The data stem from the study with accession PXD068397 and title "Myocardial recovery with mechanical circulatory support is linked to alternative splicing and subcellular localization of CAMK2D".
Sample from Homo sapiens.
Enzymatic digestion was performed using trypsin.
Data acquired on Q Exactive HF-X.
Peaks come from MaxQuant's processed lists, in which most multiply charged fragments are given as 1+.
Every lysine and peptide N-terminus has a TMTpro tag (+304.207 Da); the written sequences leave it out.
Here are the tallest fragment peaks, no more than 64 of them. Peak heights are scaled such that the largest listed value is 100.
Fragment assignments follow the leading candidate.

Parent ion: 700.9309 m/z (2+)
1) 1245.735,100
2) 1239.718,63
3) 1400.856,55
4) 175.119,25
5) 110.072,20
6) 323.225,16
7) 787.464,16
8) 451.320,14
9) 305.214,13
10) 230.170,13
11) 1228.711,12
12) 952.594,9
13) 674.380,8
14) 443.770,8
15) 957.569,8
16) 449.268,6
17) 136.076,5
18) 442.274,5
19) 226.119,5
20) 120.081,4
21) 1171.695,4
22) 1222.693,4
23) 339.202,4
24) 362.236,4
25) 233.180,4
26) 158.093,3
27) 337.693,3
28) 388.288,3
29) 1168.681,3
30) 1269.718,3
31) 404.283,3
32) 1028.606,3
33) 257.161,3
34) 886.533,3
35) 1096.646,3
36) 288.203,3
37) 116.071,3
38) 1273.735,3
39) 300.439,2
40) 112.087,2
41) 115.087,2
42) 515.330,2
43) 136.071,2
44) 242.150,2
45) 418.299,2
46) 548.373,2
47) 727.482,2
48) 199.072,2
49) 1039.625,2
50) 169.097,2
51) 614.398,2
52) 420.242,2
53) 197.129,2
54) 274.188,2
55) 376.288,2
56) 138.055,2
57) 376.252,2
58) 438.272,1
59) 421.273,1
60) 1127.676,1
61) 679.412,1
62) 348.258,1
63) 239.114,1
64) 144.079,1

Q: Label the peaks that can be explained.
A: 175.119 y1 | 274.188 y2 | 515.330 y5 | 614.398 y6 | 727.482 y7 | 952.594 y9 | 1039.625 y10 | 362.236 b1 | 449.268 b2 | 674.380 b4 | 787.464 b5 | 886.533 b6 | 957.569 b7 | 1028.606 b8 | 1127.676 b9 | 158.093 y1-NH3 | 257.161 y2-NH3 | 421.273 a2 | 1400.856 precursor | 112.087 immonium R-NH3 | 305.214 whole tag

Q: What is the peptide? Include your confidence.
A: GSPQLVAAVVR (99%)

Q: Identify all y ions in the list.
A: y1, y2, y5, y6, y7, y9 and y10.